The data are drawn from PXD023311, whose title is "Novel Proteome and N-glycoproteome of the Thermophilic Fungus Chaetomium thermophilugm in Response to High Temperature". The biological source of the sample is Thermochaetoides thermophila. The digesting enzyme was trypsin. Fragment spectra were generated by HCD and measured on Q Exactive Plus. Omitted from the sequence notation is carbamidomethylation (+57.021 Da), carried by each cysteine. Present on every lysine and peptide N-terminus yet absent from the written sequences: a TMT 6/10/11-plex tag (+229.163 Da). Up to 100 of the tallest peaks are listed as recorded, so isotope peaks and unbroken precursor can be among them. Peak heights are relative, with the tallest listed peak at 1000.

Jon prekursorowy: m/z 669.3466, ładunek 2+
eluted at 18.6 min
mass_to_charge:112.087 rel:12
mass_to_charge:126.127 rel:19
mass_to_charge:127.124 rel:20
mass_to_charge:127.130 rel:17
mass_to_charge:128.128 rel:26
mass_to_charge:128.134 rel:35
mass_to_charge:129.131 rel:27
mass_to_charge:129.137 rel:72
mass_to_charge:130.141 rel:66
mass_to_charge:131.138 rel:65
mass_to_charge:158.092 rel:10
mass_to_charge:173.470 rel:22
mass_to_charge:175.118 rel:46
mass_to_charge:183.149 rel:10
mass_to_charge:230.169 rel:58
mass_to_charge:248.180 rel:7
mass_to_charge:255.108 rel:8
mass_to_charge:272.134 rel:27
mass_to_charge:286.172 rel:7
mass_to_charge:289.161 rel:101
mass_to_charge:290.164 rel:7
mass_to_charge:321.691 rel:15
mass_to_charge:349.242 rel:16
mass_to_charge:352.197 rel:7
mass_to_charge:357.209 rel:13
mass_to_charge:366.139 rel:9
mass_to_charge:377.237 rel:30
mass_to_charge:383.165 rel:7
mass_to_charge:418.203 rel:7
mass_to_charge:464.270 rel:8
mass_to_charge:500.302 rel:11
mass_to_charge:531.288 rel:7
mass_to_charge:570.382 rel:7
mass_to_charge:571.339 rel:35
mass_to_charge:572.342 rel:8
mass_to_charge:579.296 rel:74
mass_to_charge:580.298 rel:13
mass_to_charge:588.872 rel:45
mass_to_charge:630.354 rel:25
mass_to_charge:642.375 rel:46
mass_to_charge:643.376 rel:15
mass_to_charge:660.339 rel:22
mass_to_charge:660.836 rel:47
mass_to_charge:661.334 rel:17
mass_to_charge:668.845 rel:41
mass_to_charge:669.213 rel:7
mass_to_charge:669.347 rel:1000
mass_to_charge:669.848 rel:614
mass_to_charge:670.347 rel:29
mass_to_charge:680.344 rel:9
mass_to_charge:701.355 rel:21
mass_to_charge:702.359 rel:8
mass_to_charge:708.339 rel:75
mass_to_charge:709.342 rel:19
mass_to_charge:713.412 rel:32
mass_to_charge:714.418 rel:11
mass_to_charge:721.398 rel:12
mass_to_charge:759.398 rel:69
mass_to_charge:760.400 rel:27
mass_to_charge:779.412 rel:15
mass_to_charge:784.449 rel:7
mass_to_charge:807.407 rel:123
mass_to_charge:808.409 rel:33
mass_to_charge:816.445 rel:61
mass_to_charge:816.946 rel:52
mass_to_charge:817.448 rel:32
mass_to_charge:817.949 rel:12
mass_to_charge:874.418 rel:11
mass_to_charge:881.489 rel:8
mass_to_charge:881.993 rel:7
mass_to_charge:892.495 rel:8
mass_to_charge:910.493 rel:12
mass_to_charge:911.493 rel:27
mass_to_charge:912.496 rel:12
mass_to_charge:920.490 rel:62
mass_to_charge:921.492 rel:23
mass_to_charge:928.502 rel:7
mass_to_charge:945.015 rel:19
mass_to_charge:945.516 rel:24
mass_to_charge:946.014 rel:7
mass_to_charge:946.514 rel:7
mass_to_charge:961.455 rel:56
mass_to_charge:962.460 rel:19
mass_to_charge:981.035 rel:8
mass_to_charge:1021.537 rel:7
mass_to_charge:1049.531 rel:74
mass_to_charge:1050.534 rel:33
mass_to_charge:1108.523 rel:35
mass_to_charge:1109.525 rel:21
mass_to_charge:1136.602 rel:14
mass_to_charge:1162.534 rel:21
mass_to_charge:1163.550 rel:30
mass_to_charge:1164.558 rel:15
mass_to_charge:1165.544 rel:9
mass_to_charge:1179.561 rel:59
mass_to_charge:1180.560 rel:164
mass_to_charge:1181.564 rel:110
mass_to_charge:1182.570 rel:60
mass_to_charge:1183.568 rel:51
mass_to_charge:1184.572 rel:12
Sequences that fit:
1. FSDEVIENR 0.99
Molecular formula: C55[13C]4H93N14[15N]O20
Share of listed intensity explained: 71%
Protein match: Sorting nexin-3 (CTHT_0011560, G0S0X3)
Protein positions: 149-157
Explained peaks: 669.347 parent++ | 669.848 parent++ 13C | 807.407 b5 | 289.161 y2 | 708.339 b4 | 579.296 b3 | 1049.531 b7 | 129.137 reporter | 759.398 y6 | 130.141 reporter | 131.138 reporter | 920.490 b6 | 230.169 tag ion | 961.455 y8 | 660.836 parent-NH3++ | 175.118 y1 | 128.134 reporter | 1050.534 b7 13C | 808.409 b5 13C | 377.237 b1 | 670.347 parent++ 13C2 | 760.400 y6 13C | 272.134 y2-NH3 | 129.131 reporter | 128.128 reporter | 630.354 y5 | 921.492 b6 13C | 660.339 parent-H2O++ | 127.124 reporter | 962.460 y8 13C | 709.342 b4 13C | 126.127 reporter | 661.334 parent-NH3++ 13C | 127.130 reporter | 349.242 a1 | 779.412 a5 | 580.298 b3 13C | 112.087 imm R-NH3 | 874.418 y7 | 158.092 y1-NH3 | 680.344 a4 | 892.495 a6 | 464.270 b2 | 1021.537 a7 | 418.203 y3 | 290.164 y2 13C | 531.288 y4